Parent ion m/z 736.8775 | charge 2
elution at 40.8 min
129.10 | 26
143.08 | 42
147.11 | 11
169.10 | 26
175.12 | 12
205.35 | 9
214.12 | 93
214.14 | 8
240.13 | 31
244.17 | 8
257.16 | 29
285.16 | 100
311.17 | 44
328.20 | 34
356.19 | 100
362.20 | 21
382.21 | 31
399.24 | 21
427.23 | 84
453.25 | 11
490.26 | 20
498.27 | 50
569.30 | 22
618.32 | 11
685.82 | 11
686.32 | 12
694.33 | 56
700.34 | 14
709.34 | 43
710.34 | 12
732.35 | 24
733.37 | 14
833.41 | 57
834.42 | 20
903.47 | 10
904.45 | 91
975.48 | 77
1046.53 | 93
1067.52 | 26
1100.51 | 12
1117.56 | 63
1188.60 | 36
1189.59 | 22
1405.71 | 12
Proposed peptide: AAAAAAAAATNQQGSAK
Confidence: 99%
Elemental formula: C59H101N21O23; Calculated mass: 1471.7379 Da; Precursor error: +1.7 ppm; Matched intensity: 70%; Cleavages seen: 12 of 16; Taxon: Mus musculus; Neutral mass: 1471.740 Da; Termini: one end was not made by the enzyme; Stretches of unproven order: T10-N11, G14-A16
Peak assignments:
ion	m/z
b5	356.19
b4	285.16
b3	214.12
y11	1046.53
y9	904.45
b6	427.23
y10	975.48
y12	1117.56
y8	833.41
b7	498.27
b2	143.08
y13	1188.60
a5	328.20
a4	257.16
y1-H2O	129.10
b8	569.30
a6	399.24
y4	362.20
y5	490.26
y1	147.11
y6	618.32

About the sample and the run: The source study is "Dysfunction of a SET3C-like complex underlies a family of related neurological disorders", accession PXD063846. The sample derives from Mus musculus. Immunoprecipitation of tagged baits from transfected human 293 cells; in-gel or FASP trypsin digestion; nanoLC on 50 cm EASY-Spray C18 column, 190 min gradient; Orbitrap Fusion Lumos DDA or Orbitrap Exploris 480 DIA; MaxQuant. Conditions of this sample: strain: Flp-In T-REx 293; material: cells; genotype: TBLR1 knockout; treatment: bait: wild-type TBLR1-mCherry. The peptides come from proteins digested with trypsin. Dissociation method: HCD.